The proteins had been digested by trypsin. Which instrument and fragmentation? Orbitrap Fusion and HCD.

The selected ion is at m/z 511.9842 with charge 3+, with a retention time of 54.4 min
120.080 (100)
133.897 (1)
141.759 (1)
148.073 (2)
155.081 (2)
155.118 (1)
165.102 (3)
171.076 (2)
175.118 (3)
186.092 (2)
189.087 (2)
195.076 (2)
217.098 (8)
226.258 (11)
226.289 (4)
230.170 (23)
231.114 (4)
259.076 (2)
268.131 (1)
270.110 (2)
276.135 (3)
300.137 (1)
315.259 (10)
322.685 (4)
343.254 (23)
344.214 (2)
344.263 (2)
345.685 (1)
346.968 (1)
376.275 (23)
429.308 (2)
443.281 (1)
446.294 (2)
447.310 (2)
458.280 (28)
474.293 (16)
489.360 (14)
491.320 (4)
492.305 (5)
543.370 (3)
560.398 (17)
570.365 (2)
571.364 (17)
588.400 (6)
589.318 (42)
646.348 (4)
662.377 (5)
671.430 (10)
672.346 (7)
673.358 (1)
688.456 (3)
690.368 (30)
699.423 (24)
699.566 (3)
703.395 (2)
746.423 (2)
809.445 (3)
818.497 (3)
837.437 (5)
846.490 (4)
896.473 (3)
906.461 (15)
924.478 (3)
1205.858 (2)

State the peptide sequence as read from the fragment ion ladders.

Charge 3+ and m/z 511.9842 put the neutral mass of the precursor at 1532.931 Da.

y ions read from the C-terminal end; the starting point is water plus a proton (19.018):
y1 376.275: +357.257 = K(+229.16)
y2 489.360: +113.085 = L/I
y3 560.398: +71.038 = A
y4 688.456: +128.058 = Q
Delta mass, final y ion to intact peptide (MH+): 845.48 = a gap of unknown composition

b series | from N-terminus | start H+ (1.007):
b1 343.254: +342.247 = L/I with the terminal +229.16
b2 458.280: +115.026 = D
b3 571.364: +113.084 = L/I
b4 699.423: +128.059 = Q
b5 846.490: +147.067 = F

Match: [TMT6plex]-LDLQFQAIK[TMT6plex], calculated mass 1532.933 Da. These steps cannot tell L from I.

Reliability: 99%
Annotated peaks:
ion	m/z
F immonium	120.08
intact tag	230.17
internal QF	276.14
a1	315.26
b1	343.25
y1	376.28
b2	458.28
y2	489.36
a3	543.37
y3	560.40
b3	571.36
y4-NH3	671.43
y4	688.46
b4	699.42
y5-NH3	818.50
b5	846.49